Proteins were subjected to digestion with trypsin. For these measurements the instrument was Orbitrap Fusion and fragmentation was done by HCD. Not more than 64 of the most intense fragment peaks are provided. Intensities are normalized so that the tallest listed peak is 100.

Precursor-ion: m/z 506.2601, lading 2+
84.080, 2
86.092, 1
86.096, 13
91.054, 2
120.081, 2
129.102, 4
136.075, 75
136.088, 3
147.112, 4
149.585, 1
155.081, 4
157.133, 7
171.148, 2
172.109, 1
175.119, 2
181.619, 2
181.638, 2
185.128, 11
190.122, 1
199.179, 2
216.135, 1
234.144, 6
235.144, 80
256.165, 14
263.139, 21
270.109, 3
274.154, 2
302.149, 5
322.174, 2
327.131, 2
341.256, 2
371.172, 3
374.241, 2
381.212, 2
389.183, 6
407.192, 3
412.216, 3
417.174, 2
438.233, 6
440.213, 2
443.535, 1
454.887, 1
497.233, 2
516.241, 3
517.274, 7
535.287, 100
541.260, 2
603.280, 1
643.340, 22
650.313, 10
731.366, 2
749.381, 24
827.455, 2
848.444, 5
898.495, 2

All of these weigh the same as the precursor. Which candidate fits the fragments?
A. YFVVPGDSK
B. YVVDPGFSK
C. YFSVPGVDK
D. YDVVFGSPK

Candidate B: YVVDPGFSK. How many b and y ions match? 3 for A, 9 for B, 3 for C and 3 for D.

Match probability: 0.99
Annotated peaks: 84.080: imm. K-17, 120.081: imm. F, 129.102: y1-18, 136.075: imm. Y, 147.112: y1, 155.081: internal PG, 216.135: y2-18, 234.144: y2, 235.144: a2, 263.139: b2, 270.109: internal DPG, 302.149: internal PGF, 381.212: y3, 389.183: internal PGFS, 417.174: internal DPGF, 438.233: y4, 517.274: y5-18, 535.287: y5, 650.313: y6, 731.366: y7-18, 749.381: y7, 848.444: y8